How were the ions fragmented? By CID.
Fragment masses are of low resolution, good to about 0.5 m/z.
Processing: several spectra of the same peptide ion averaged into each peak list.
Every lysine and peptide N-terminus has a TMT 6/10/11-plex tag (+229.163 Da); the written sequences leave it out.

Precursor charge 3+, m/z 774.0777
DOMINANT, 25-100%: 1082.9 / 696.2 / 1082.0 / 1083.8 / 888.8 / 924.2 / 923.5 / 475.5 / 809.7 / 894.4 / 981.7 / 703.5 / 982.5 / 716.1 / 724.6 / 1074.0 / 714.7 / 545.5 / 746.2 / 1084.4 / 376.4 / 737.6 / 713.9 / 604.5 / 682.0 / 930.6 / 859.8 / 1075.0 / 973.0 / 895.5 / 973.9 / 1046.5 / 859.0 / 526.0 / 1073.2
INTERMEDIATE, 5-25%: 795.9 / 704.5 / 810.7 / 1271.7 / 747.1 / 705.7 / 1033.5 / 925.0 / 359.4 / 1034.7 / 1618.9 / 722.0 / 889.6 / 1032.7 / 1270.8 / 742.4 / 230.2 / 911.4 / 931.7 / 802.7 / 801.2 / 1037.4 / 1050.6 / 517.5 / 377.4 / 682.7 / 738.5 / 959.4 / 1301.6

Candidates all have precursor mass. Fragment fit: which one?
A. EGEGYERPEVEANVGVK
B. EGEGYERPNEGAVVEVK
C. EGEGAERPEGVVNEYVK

Answer: B

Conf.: 99%
Fragment assignments: 359.4 b(1), 376.4 y(1), 377.4 y(1) 13C, 475.5 y(2), 526.0 b(7)++, 545.5 b(3), 604.5 y(3), 696.2 b(10)++, 703.5 y(4), 704.5 y(4) 13C, 713.9 y(11)++, 724.6 b(11)++, 802.7 y(5), 809.7 b(13)++, 859.0 b(14)++, 859.8 y(13)++, 888.8 y(14)++, 894.4 b(6), 895.5 b(6) 13C, 923.5 b(15)++, 930.6 y(7), 931.7 y(7) 13C, 973.0 b(16)++, 981.7 y(16)++, 1032.7 b(7)-H2O, 1033.5 b(7)-NH3, 1050.6 b(7), 1270.8 y(10)